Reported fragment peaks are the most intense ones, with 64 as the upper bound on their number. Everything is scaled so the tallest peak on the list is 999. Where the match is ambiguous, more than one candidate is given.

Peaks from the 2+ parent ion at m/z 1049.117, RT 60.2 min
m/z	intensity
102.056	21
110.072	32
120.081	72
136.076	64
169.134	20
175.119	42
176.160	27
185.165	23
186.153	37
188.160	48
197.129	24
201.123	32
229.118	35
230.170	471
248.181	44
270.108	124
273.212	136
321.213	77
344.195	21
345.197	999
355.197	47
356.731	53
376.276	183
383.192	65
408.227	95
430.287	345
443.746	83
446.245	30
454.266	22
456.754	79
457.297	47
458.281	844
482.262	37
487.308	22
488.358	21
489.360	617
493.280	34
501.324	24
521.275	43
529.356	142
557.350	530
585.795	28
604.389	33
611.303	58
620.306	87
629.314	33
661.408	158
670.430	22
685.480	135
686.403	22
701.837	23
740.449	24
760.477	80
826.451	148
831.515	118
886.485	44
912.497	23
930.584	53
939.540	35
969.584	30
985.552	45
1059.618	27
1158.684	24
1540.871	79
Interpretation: [TMT6plex]-DIVPGDIVEIAVGDK[TMT6plex]V - likely, 65%
Measured neutral mass: 2096.219 Da
Peak labels: 930.584 [y7]; 1059.618 [y8]; 1158.684 [y9]; 1540.871 [y13]; 345.197 [b1]; 458.281 [b2]; 557.350 [b3]; 826.451 [b6]; 939.540 [b7]; 430.287 [a2]; 529.356 [a3]; 169.134 [internal-VP-28]; 197.129 [internal-VP]; 201.123 [internal-DI-28]; 229.118 [internal-DI]; 270.108 [internal-PGD]; 383.192 [internal-PGDI]; 482.262 [internal-PGDIV]; 611.303 [internal-PGDIVE]; 102.056 [Imm-E]; 230.170 [cleaved tag]

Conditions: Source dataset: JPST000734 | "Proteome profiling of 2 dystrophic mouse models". Material from Mus musculus was analysed. Recorded for this sample: strain: C57BL/6 background; material: tibialis anterior muscle; health: mixed: healthy and Duchenne muscular dystrophy models; time: 16 weeks of age; multiplexed genotypes: wild type, mdx, mdx52 (3 mice each); fraction: IEF fraction 23. Proteolytic enzyme: trypsin. Spectra from Q Exactive, fragmentation method HCD.